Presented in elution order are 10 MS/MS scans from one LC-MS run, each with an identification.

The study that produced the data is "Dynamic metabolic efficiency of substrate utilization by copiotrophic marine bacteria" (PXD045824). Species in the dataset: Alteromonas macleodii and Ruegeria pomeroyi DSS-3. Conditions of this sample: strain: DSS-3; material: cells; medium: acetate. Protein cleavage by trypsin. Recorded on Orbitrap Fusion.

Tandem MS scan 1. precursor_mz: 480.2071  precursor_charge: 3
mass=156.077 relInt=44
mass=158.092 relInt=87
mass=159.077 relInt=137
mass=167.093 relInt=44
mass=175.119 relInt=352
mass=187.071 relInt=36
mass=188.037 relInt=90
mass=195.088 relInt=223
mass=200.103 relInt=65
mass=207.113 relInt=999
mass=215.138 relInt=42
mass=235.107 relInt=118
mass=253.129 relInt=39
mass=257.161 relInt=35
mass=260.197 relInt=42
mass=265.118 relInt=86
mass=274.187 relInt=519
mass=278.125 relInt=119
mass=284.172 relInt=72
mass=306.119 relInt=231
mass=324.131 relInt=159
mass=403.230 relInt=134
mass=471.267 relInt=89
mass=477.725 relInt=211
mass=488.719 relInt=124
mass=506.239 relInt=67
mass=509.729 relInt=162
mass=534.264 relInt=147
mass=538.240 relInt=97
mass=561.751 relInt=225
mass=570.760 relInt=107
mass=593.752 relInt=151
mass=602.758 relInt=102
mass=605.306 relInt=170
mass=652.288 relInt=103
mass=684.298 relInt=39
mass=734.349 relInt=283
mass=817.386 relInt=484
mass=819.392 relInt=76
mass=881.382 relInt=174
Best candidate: AYEGHM[Oxidation]EAMEVR
Reliability: firm, 99%
Chemical formula: C59H91N17O21S2; Precursor error: -1.5 ppm; Intensity explained: 81%; Precursor neutral mass: 1437.599 Da
Ions assigned: a2+ (207.113); y2+ (274.187); y7-CH4SO+ (817.386); y1+ (175.119); y6+ (734.349); internal EGH-H2O (306.119); internal GH (195.088); y8-CH4SO++ (477.725); y7+ (881.382); y5+ (605.306); y8++ (509.729); internal EGH (324.131); y10-H2O++ (593.752); y4+ (534.264); internal EG-CO (159.077); y3+ (403.230); b2+ (235.107); y10-CH4SO++ (570.760); y10++ (602.758); y9++ (538.240); y1-NH3+ (158.092); y9-CH4SO++ (506.239); internal GH-CO (167.093); internal EG (187.071); y2-NH3+ (257.161)

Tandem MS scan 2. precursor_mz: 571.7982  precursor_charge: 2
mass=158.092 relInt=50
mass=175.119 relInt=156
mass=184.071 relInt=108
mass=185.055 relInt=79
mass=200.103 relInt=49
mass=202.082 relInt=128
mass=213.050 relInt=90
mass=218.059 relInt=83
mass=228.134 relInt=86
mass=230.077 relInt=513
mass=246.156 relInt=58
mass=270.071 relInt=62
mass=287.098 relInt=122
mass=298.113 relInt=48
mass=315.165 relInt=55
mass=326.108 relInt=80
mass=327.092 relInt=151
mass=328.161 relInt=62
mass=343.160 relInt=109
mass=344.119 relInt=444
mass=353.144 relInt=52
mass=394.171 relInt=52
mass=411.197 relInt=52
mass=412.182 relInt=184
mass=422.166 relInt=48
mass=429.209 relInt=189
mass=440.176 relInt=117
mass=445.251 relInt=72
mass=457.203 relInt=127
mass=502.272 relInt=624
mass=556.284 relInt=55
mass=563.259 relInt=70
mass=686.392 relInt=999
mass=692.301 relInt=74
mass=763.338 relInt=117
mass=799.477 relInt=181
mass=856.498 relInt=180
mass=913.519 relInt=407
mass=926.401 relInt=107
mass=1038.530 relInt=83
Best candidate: NDGGLIAGAQAR
Reliability: firm, 99%
Chemical formula: C46H79N17O17; Precursor error: -1.9 ppm; Intensity explained: 81%; Precursor neutral mass: 1141.582 Da
Ions assigned: y7+ (686.392); y5+ (502.272); b2+ (230.077); b4+ (344.119); y10+ (913.519); a5+ (429.209); y8+ (799.477); y9+ (856.498); y1+ (175.119); b4-NH3+ (327.092); a2+ (202.082); b5+ (457.203); b3+ (287.098); b5-NH3+ (440.176); internal DGGL (343.160); b2-NH3+ (213.050); internal GGL (228.134); b4-H2O+ (326.108); y4+ (445.251); b3-NH3+ (270.071); internal AGAQ (328.161); y2+ (246.156); y6-NH3+ (556.284); y1-NH3+ (158.092); internal AQ (200.103)

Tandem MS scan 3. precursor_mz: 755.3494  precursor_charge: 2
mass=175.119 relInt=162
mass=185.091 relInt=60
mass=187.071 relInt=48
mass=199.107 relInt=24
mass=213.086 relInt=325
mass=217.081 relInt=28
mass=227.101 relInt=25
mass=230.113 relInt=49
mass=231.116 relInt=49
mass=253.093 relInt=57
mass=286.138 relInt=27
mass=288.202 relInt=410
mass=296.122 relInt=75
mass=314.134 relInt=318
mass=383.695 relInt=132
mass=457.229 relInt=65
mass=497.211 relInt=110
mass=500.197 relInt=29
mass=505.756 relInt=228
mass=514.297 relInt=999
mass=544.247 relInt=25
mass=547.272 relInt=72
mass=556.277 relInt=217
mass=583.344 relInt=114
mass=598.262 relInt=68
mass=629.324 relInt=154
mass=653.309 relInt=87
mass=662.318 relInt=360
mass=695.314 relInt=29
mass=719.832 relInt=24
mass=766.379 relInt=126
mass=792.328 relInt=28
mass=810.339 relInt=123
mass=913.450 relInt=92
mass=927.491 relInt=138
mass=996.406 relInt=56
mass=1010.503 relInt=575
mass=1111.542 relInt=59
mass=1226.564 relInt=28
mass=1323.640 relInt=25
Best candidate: ADPDTPFHDPELR
Reliability: firm, 99%
Chemical formula: C66H96N18O23; Precursor error: -3.5 ppm; Intensity explained: 88%; Precursor neutral mass: 1508.684 Da
Ions assigned: y4+ (514.297); y8+ (1010.503); y2+ (288.202); y11++ (662.318); internal DP (213.086); internal PDT (314.134); y8++ (505.756); y9++ (556.277); y1+ (175.119); y5+ (629.324); y6++ (383.695); y6+ (766.379); internal PFHD (497.211); y7+ (913.450); y11-H2O++ (653.309); internal PDT-H2O (296.122); y9-H2O++ (547.272); y7++ (457.229); internal DP-CO (185.091); y9+ (1111.542); internal HD (253.093); b9+ (996.406); b2+ (187.071); b5+ (500.197); internal PDTPFH (695.314); internal DT (217.081); y11+ (1323.640); internal PE (227.101); y12++ (719.832); internal TP (199.107)

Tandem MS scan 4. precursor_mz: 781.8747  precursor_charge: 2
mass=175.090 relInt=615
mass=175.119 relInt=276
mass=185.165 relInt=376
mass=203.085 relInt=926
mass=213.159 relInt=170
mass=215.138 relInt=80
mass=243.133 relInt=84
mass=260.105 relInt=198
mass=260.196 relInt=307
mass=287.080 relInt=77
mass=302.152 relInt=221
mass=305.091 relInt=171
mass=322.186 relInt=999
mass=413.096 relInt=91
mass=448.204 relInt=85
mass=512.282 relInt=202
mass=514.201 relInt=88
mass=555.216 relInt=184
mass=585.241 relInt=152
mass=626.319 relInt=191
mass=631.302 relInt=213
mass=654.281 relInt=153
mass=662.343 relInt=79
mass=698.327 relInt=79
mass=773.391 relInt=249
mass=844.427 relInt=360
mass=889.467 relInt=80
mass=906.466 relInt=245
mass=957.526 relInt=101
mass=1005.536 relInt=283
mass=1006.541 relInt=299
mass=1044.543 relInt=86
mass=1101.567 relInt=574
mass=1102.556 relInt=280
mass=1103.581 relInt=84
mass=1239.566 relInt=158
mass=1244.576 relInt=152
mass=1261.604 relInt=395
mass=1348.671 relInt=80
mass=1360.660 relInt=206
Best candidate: AMVC[Carbamidomethyl]GSLAFNHDIK
Reliability: firm, 99%
Chemical formula: C67H107N19O20S2; Precursor error: -2.1 ppm; Intensity explained: 54%; Precursor neutral mass: 1561.735 Da
Ions assigned: b2+ (203.085); a2+ (175.090); y10+ (1101.567); y11+ (1261.604); y7+ (844.427); y2+ (260.196); y6+ (773.391); b3+ (302.152); y11++ (631.302); y12+ (1360.660); y4+ (512.282); internal VC[Carbamidomethyl] (260.105); y5+ (626.319); internal C[Carbamidomethyl]GS (305.091); y11-NH3+ (1244.576); internal FNHD (514.201); y9+ (1044.543); internal C[Carbamidomethyl]GS-H2O (287.080)
Probable co-eluting peptide: GESSGHVQELVDFR, charge 2, m/z 780.37; its peaks: y1+ (175.119); y2+ (322.186); b6+ (555.216); b7+ (654.281); y7+ (906.466); y8+ (1005.536)

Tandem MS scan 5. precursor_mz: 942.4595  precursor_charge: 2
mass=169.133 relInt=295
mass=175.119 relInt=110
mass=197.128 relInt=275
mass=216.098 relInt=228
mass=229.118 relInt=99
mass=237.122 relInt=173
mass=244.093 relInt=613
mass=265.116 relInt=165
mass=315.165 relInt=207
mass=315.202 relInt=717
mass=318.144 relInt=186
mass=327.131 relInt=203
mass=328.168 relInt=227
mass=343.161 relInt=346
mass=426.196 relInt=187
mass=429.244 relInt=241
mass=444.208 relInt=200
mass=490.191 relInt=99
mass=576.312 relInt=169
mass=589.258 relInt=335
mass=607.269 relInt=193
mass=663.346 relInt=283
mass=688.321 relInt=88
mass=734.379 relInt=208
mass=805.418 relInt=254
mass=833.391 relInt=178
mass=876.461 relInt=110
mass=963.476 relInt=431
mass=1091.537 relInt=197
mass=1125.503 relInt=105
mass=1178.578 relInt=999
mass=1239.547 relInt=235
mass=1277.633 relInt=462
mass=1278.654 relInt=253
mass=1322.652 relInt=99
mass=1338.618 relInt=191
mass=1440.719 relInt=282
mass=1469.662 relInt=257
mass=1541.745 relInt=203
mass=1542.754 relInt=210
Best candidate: GGEVTYVSQSAAASFNPAK
Reliability: firm, 99%
Chemical formula: C82H126N22O29; Precursor error: -0.9 ppm; Intensity explained: 74%; Precursor neutral mass: 1882.904 Da
Ions assigned: y12+ (1178.578); y3+ (315.202); b3+ (244.093); y13+ (1277.633); y10+ (963.476); b4+ (343.161); b6-H2O+ (589.258); y6+ (663.346); y14+ (1440.719); y8+ (805.418); y4+ (429.244); a3+ (216.098); y15+ isotope (1542.754); y7+ (734.379); a4+ (315.165); y15+ (1541.745); b5+ (444.208); y11+ (1091.537); b6+ (607.269); b5-H2O+ (426.196); internal TY-CO (237.122); y5+ (576.312); internal TY (265.116); y9+ (876.461); internal EV (229.118); b7-H2O+ (688.321)

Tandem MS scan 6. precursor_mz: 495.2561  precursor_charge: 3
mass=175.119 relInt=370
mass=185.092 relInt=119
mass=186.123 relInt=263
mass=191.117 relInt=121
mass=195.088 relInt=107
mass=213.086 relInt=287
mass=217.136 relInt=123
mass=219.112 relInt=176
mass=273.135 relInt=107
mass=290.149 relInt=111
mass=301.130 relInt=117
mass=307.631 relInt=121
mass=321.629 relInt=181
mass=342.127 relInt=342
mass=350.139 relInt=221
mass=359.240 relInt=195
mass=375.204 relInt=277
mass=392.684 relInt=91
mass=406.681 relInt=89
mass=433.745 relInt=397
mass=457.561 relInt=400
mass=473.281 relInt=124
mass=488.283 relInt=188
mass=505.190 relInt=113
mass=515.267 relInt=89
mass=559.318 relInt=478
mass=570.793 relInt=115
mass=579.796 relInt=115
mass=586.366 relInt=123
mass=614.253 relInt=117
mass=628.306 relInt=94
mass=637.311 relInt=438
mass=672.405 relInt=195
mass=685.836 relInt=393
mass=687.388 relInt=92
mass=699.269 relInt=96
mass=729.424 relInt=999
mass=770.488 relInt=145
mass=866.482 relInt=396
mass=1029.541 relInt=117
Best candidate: LPDEYHGLAELAR
Reliability: firm, 99%
Chemical formula: C66H102N18O21; Precursor error: -0.1 ppm; Intensity explained: 73%; Precursor neutral mass: 1482.746 Da
Ions assigned: y7+ (729.424); y5+ (559.318); y11++ (637.311); y12+++ (457.561); y8++ (433.745); y8+ (866.482); y12++ (685.836); y1+ (175.119); internal PDE (342.127); internal PD (213.086); y3+ (359.240); y6+ (672.405); y4+ (488.283); internal PD-CO (185.092); y9+ (1029.541); internal YH (301.130); y10++ (579.796); y10-H2O++ (570.793); internal PDEY (505.190); internal YH-CO (273.135); internal HG (195.088); internal PDEYHG (699.269); y11-H2O++ (628.306); b7++ (406.681)

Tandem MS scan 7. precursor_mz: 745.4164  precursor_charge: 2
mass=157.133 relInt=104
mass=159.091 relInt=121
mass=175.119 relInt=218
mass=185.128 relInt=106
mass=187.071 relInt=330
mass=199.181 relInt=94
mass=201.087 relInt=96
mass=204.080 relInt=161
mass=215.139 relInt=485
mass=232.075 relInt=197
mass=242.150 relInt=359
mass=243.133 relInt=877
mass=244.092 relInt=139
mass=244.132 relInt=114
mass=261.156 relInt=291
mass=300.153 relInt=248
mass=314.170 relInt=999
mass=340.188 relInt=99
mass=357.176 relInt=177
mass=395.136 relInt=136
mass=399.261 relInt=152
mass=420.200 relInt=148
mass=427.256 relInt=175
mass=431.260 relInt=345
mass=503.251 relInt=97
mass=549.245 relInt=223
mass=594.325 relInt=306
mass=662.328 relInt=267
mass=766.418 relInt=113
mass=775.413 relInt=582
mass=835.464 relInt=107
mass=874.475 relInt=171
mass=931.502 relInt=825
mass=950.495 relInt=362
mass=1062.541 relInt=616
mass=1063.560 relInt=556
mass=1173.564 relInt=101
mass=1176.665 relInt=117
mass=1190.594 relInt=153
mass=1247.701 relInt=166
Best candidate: IEALIDQLYGINK
Reliability: firm, 99%
Chemical formula: C68H112N16O21; Precursor error: -0.4 ppm; Intensity explained: 50%; Precursor neutral mass: 1488.818 Da
Ions assigned: b3+ (314.170); b2+ (243.133); a2+ (215.139); y8+ (950.495); internal QL (242.150); y4+ (431.260); y5+ (594.325); y2+ (261.156); internal IDQ (357.176); b4+ (427.256); y11+ (1247.701); a4+ (399.261); internal DQ (244.092); y10+ (1176.665); y2-NH3+ (244.132); y7+ (835.464); internal AL (185.128); internal AL-CO (157.133); internal EA (201.087)

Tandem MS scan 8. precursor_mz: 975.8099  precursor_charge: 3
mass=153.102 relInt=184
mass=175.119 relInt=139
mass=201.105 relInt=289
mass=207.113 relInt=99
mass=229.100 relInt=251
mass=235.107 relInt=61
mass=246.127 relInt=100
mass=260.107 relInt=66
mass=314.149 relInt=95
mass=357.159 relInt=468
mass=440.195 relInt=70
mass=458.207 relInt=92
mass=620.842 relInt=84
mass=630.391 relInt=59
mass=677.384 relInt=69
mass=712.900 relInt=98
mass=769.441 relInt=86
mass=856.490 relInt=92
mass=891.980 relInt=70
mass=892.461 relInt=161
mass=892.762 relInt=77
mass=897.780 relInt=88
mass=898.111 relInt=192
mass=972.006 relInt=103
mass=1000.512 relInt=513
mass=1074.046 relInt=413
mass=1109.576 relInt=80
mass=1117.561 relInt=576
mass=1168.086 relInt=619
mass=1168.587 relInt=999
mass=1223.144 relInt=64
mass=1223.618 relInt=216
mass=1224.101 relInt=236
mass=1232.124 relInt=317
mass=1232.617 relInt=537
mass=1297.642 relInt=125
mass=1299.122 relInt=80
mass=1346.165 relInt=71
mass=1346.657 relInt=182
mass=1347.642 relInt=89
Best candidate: FSPMQTSFGC[Carbamidomethyl]NMLALNGGRPEQLTLR
Reliability: firm, 99%
Chemical formula: C125H201N37O38S3; Precursor error: -0.6 ppm; Intensity explained: 83%; Precursor neutral mass: 2924.408 Da
Ions assigned: y21++ isotope (1168.587); y21++ (1168.086); y20++ (1117.561); y22++ isotope (1232.617); y18++ (1000.512); internal PMQ (357.159); y19++ (1074.046); y22++ (1232.124); internal PM-CO (201.105); internal PM (229.100); y24+++ isotope (898.111); y24++ isotope (1346.657); y1+ (175.119); y23++ (1297.642); y17++ (972.006); a2+ (207.113); y13++ (712.900); b3-H2O+ (314.149); y7+ (856.490); internal PMQT (458.207); y24+++ (897.780); y14++ (769.441); y11++ (620.842); y24++ (1346.165); y16++ (891.980); y12++ (677.384); internal MQ (260.107); b2+ (235.107); y5+ (630.391)

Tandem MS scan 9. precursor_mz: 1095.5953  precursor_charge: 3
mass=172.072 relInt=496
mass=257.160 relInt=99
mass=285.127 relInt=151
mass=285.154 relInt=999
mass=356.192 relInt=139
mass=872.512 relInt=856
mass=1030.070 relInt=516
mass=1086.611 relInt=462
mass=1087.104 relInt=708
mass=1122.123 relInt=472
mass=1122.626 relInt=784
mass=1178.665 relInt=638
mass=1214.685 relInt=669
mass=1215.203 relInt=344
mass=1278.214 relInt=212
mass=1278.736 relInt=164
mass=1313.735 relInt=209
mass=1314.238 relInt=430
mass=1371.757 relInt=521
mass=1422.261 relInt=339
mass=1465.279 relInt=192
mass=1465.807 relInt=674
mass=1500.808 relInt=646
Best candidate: NGIASTDAQALAIAEDIGFPLVIRPSYVLGGR
Reliability: good, 90%
Chemical formula: C147H238N40O45; Precursor error: +2.3 ppm; Intensity explained: 73%; Precursor neutral mass: 3283.764 Da
Ions assigned: b3+ (285.154); y16++ (872.512); y21++ isotope (1122.626); y20++ isotope (1087.104); y29++ (1500.808); y22++ (1178.665); y19++ (1030.070); b2+ (172.072); y21++ (1122.123); y20++ (1086.611); y25++ isotope (1314.238); y24++ (1278.214); y25++ (1313.735); y28++ (1465.279); b4+ (356.192); a3+ (257.160)

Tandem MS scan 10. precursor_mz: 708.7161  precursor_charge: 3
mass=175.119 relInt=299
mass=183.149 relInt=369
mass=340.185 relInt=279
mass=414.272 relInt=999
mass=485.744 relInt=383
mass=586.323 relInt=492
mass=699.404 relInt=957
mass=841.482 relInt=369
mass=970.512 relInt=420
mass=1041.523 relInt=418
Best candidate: MSEPLEIVAAIEAALGDGPLK
Reliability: good, 90%
Chemical formula: C94H158N22O31S; Precursor error: +3.8 ppm; Intensity explained: 79%; Precursor neutral mass: 2123.126 Da
Ions assigned: y4+ (414.272); y7+ (699.404); y6+ (586.323); y10+ (970.512); b10+ (1041.523); y9+ (841.482); internal EPL (340.185)